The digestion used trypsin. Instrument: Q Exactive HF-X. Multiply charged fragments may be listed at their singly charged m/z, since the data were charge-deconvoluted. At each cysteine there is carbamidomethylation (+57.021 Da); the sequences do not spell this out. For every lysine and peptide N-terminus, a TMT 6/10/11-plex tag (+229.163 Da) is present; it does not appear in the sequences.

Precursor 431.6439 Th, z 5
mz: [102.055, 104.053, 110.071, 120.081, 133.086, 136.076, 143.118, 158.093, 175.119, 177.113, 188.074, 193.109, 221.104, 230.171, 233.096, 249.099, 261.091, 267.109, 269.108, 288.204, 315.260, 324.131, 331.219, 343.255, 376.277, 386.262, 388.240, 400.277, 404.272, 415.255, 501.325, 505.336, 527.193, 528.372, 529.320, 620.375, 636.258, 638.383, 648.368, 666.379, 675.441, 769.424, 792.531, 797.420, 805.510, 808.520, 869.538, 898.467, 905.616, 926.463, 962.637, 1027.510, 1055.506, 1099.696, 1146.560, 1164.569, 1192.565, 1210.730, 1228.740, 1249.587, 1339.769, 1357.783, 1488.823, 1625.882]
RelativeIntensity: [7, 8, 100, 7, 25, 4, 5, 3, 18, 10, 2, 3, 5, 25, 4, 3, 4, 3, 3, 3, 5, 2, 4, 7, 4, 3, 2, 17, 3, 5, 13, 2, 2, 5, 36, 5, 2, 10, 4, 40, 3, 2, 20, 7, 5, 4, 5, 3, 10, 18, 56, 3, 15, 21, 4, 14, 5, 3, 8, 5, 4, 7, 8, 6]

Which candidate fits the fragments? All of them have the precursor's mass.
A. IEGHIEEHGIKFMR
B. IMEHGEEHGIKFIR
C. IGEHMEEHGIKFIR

C. In terms of matched b and y ions, the counts are 6 for A, 14 for B and 19 for C.

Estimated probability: 99%
Explained peaks: immonium E 102.06 | immonium M 104.05 | immonium H 110.07 | immonium F 120.08 | y1-17 158.09 | y1 175.12 | intact tag 230.17 | int(ME-28) 233.10 | int(EH-18) 249.10 | int(ME) 261.09 | int(EH) 267.11 | int(HM) 269.11 | y2 288.20 | a1 315.26 | int(GEH) 324.13 | b1 343.26 | b2 400.28 | a3 501.33 | int(KF) 505.34 | int(EHME) 527.19 | int(GIK) 528.37 | b3 529.32 | a4 638.38 | b4-18 648.37 | b4 666.38 | int(GIKF) 675.44 | a5 769.42 | y4 792.53 | b5 797.42 | a6 898.47 | y5 905.62 | b6 926.46 | y6 962.64 | a7 1027.51 | b7 1055.51 | y7 1099.70 | a8 1164.57 | b8 1192.57 | y8-18 1210.73 | y8 1228.74 | b9 1249.59 | y9-18 1339.77 | y9 1357.78 | y10 1488.82 | y11 1625.88